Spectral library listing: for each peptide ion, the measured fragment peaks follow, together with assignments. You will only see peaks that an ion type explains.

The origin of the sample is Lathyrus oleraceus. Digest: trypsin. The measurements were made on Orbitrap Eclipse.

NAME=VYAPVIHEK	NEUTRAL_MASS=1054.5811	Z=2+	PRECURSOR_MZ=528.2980
(84.044, 115) = immonium E-H2O
(84.080, 198) = immonium K-NH3
(86.096, 225) = immonium L/I
(102.055, 76) = immonium E
(110.071, 73) = immonium H
(129.102, 251) = y1-H2O
(130.086, 96) = y1-NH3
(136.075, 756) = immonium Y
(147.113, 201) = y1
(235.144, 999) = a2
(263.139, 582) = b2
(268.165, 65) = int(APV)
(334.176, 113) = b3
(361.714, 457) = y6(2+)
(397.232, 105) = y7(2+)
(413.214, 315) = y3
(447.273, 69) = int(PVIH)
(526.294, 205) = y4
(576.314, 121) = int(PVIHE)
(722.420, 804) = y6
(793.454, 741) = y7
(956.517, 154) = y8
Conf.: very high, 99%

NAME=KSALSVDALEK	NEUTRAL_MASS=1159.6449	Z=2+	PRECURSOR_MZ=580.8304
(84.081, 658) = immonium K-NH3
(101.107, 38) = a1
(102.055, 32) = immonium E
(129.102, 949) = y1-H2O
(130.086, 146) = y1-NH3
(147.113, 247) = y1
(198.124, 77) = b2-H2O
(199.108, 46) = b2-NH3
(216.135, 127) = b2
(258.145, 204) = y2-H2O
(270.145, 50) = b3-NH3
(272.161, 33) = int(SAL)
(276.156, 228) = y2
(287.172, 55) = b3
(302.136, 32) = int(SVD)
(372.262, 79) = a4
(373.173, 54) = int(SVDA)
(382.246, 36) = b4-H2O
(383.229, 26) = b4-NH3
(389.241, 120) = y3
(400.257, 100) = b4
(460.278, 328) = y4
(487.289, 38) = b5
(557.295, 38) = y5-H2O
(571.827, 280) = prec-H2O(2+)
(572.319, 292) = prec-NH3(2+)
(575.305, 196) = y5
(586.356, 51) = b6
(674.374, 168) = y6
(683.374, 34) = b7-H2O
(684.360, 26) = b7-NH3
(701.385, 184) = b7
(754.410, 40) = b8-H2O
(761.406, 623) = y7
(772.422, 212) = b8
(857.511, 40) = a9
(867.496, 45) = b9-H2O
(874.490, 334) = y8
(885.506, 223) = b9
(945.527, 551) = y9
(996.536, 34) = b10-H2O
(1014.549, 240) = b10
(1032.559, 999) = y10
Conf.: very high, 99%